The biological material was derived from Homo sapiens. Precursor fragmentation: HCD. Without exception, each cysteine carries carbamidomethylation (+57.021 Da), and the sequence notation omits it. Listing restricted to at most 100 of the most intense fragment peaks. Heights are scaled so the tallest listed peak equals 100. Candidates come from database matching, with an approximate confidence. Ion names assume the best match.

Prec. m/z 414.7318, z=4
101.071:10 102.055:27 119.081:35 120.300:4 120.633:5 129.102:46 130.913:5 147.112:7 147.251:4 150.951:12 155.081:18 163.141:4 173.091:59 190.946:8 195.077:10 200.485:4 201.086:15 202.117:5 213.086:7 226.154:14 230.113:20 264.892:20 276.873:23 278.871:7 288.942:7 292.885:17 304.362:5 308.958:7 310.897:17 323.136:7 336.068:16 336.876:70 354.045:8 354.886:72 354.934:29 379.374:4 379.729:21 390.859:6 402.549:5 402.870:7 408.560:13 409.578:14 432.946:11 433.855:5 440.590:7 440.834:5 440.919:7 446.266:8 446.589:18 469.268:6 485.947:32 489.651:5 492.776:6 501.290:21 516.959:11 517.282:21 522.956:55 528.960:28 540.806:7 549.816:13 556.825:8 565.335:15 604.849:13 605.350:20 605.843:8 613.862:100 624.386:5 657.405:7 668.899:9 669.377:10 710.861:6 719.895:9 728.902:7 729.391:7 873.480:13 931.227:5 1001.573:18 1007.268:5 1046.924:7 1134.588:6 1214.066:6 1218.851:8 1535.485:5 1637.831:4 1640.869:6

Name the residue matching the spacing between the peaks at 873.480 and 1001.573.
gap=128.093; residue=lysine (K); residue mass=128.095

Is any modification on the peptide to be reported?
None.

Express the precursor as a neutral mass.
Result 1654.898 Da; calc: (m/z − 1.00728) × 4.

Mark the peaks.
* 147.11 = y1 +K
* 657.41 = y5
* 379.73 = y6²⁺ +T
* 873.48 = y7 +D
* 1001.57 = y8 +K
* 501.29 = y8²⁺
* 565.34 = y9²⁺ +K
* 613.86 = y10²⁺ +P
* 409.58 = y10³⁺
* 485.95 = y12³⁺ +TQ
* 528.96 = y13³⁺ +E
* 201.09 = b2 +AE
* 129.10 = y1-H2O
* 492.78 = y8-NH3²⁺
* 556.83 = y9-NH3²⁺
* 605.35 = y10-NH3²⁺
* 669.38 = y11-NH3²⁺
* 719.90 = y12-NH3²⁺
* 173.09 = a2
* 101.07 = imm. Q
* 102.06 = imm. E

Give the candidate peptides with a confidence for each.
AETQPKKDTPRKEK (very high)